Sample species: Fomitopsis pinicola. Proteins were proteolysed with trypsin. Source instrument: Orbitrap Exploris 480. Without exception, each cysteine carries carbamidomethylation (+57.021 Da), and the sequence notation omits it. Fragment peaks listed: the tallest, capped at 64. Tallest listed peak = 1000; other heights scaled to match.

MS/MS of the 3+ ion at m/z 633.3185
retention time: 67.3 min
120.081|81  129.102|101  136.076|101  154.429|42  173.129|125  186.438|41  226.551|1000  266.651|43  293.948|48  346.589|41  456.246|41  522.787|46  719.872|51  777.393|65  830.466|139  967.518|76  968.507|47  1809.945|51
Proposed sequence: GSSLDGVDSLHSIVQMPR
Confidence: about even, 60%
Next best: none of these, about even, 40%
Fragment annotation:
| m/z | ion |
|---|---|
| 830.47 | y(7) |
| 967.52 | y(8) |
| 777.39 | y(14) 2+ |
| 719.87 | y(13) 2+ |